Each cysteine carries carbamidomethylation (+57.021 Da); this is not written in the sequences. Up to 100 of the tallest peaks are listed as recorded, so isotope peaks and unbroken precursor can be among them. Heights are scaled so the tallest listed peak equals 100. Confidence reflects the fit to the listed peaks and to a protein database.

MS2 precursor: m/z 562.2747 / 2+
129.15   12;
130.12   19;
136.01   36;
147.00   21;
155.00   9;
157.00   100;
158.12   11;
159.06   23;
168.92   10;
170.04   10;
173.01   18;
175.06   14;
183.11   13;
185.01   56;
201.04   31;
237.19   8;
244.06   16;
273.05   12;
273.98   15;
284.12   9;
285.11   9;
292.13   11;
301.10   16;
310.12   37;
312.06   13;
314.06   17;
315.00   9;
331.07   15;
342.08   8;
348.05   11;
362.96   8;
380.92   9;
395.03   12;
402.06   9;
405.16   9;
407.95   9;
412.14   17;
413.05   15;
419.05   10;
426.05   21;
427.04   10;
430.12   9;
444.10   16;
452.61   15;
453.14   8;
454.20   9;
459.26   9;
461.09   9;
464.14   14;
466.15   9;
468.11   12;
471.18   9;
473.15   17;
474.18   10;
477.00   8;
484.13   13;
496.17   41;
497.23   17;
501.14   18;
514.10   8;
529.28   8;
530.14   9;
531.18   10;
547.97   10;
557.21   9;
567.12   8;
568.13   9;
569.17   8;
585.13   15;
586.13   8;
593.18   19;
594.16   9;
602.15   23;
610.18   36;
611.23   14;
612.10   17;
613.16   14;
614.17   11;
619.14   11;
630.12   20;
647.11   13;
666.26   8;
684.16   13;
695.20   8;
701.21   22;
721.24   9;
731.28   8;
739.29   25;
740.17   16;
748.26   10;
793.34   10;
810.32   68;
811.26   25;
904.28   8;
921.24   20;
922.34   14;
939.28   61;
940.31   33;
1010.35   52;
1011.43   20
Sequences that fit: {"LAEAENWYK": "near certain"}
Mods: none
Chemical formula: C52H74N12O16
Calculated mass: 1122.5346 Da
Mass error: +0.2 ppm
Cleavages seen: 8 of 8
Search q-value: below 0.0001
From protein: Glycosyl transferase, family 2 (Tery_2707, Q111C8)
Precursor neutral mass: 1122.535 Da
Assignments: 157.00 = a2 | 810.32 = y6 | 939.28 = y7 | 185.01 = b2 | 1010.35 = y8 | 496.17 = y3 | 310.12 = y2 | 136.01 = immonium Y | 610.18 = y4 | 940.31 = y7 isotope | 811.26 = y6 isotope | 739.29 = y5 | 159.06 = immonium W | 147.00 = y1 | 1011.43 = y8 isotope | 593.18 = y4-NH3 | 314.06 = b3 | 497.23 = y3 isotope | 740.17 = y5 isotope | 611.23 = y4 isotope | 721.24 = y5-H2O | 594.16 = y4-NH3 isotope | 514.10 = b5

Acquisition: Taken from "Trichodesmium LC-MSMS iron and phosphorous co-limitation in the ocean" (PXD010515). The sample was sourced from Trichodesmium erythraeum IMS101. Recorded for this sample: strain: IMS101. Peptides were generated by digestion with trypsin. Tandem mass spectra were obtained on Orbitrap Fusion. The fragment scans are low resolution (about ±0.5 m/z).